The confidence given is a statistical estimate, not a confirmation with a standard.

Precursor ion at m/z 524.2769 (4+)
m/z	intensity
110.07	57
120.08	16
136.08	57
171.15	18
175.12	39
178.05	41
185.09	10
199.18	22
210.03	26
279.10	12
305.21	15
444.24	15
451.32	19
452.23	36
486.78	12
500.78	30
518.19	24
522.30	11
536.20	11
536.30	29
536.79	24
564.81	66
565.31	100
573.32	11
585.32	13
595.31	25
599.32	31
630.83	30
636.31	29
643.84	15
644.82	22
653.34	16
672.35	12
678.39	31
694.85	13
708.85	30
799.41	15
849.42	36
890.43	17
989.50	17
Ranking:
  (tmtpro)-DRHSSLAGC(cam)QIINYR | high
Mods: a TMTpro tag on the N-terminus and carbamidomethylation on C9
Chemical formula: C82[13C]7H145N27[15N]2O27S
Calculated monoisotopic mass: 2093.0761 Da
Cleavages seen: 9 of 14
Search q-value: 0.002
Observed mass: 2093.078 Da
Peptide ends: one end was not made by the enzyme
Residues whose order the peaks leave open: D1-S5, N13-Y14
Fragment ions:
y4: 565.31
b8++: 564.81
Imm-H: 110.07
Imm-Y: 136.08
y1: 175.12
y3: 452.23
y5: 678.39
b10++: 708.85
b6++: 500.78
b7++: 536.30
b9-NH3++: 636.31
b9++: 644.82
b5++: 444.24
intact tag: 305.21

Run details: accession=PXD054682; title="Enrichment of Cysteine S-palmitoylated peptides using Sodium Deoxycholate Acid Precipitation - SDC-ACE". Species listed for the study: Acyrthosiphon pisum and Mus musculus. Carbonate membrane enrichment, NEM blocking of free cysteines, Lys-C/trypsin digestion, TMTpro labelling, SDC acid precipitation, DTT de-palmitoylation and iodoacetamide alkylation, high-pH RP fractionation into 20 fractions; nanoLC C18, Orbitrap Exploris 480, HCD. Proteolysis: trypsin. Fragmentation mode: HCD.